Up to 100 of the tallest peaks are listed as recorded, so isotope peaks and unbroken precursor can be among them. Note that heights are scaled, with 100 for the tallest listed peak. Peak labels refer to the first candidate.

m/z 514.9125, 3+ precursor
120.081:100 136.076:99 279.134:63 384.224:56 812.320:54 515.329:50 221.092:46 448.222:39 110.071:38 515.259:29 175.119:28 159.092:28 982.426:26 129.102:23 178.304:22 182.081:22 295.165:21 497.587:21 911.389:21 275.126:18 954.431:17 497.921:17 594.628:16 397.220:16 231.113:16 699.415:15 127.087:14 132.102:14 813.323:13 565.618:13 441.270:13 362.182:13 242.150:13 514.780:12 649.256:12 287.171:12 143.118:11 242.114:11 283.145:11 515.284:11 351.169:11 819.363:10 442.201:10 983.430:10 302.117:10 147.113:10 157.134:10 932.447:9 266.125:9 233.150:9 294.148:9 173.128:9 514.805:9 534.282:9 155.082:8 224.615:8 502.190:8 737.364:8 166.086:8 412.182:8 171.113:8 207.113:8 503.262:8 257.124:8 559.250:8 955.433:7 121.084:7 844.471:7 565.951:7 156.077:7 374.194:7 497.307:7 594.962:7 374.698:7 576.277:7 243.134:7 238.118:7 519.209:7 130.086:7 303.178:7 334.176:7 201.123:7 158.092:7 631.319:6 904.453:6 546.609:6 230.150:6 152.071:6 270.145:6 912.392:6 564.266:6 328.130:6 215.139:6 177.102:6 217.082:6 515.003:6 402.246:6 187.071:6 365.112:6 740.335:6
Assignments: 120.081 -> immonium F | 121.084 -> immonium F isotope | 129.102 -> y1-18 | 130.086 -> y1-17 | 136.076 -> immonium Y | 147.113 -> y1 | 224.615 -> y4^2 | 230.150 -> y2-64 | 283.145 -> a2 | 287.171 -> y3-64 | 294.148 -> y2 | 302.117 -> internal PGM[Oxidation] | 351.169 -> y3 | 384.224 -> y4-64 | 448.222 -> y4 | 497.307 -> y5-64 | 502.190 -> internal DRDD | 812.320 -> b6 | 813.323 -> b6 isotope | 911.389 -> b7 | 912.392 -> b7 isotope | 954.431 -> a8 | 955.433 -> a8 isotope | 982.426 -> b8 | 983.430 -> b8 isotope
Interpretation: YFDRDDVALPGM[Oxidation]K 99%
Monoisotopic mass: 1541.7184 Da; Explained intensity: 38%; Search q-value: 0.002; Precursor neutral mass: 1541.716 Da

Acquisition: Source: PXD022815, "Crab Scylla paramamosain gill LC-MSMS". The sample was prepared from Scylla paramamosain. Digestion protease: trypsin. Fragmentation: HCD; instrument: Orbitrap Fusion Lumos.